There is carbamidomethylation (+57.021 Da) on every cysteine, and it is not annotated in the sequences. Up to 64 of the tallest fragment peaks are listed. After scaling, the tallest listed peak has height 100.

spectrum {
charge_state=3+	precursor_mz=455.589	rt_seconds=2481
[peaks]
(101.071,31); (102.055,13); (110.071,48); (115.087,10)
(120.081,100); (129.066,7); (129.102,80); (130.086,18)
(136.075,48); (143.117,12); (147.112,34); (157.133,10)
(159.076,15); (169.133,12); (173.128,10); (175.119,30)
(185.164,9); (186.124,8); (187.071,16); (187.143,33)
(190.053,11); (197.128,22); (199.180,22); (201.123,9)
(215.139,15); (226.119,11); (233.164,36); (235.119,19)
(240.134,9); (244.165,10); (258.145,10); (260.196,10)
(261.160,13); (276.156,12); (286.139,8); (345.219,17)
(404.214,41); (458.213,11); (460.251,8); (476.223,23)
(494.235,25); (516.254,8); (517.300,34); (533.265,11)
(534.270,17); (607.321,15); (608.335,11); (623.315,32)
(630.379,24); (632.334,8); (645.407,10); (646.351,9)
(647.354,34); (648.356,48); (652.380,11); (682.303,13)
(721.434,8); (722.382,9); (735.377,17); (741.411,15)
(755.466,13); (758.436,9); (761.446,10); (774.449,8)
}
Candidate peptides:
#1 HPASTLQILGAEK [very strong]
Source protein: Nucleolar protein 58 (100117102, A0A7M7G379)
Protein positions: 311-323
Organism: Nasonia vitripennis
Measured neutral mass: 1363.745 Da
Residues whose order the peaks leave open: H1-P2, A3-T5, G10-A11
Peak assignments: 101.071 (immonium Q) | 102.055 (immonium E) | 110.071 (immonium H) | 129.102 (y1-H2O) | 130.086 (y1-NH3) | 147.112 (y1) | 235.119 (b2) | 258.145 (y2-H2O) | 276.156 (y2) | 404.214 (y4) | 476.223 (b5-H2O) | 494.235 (b5) | 517.300 (y5) | 607.321 (b6) | 630.379 (y6) | 735.377 (b7) | 741.411 (y7-NH3) | 758.436 (y7)
Likely co-fragmented peptide: DAVYDGLR [z=2] - 175.119 (y1) | 187.071 (b2) | 286.139 (b3) | 460.251 (y4) | 623.315 (y5) | 722.382 (y6)

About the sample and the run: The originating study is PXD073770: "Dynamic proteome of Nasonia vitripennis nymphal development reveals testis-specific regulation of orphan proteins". The specimen is from Nasonia vitripennis. enzyme=trypsin. Measurements were performed with Q Exactive HF as the instrument.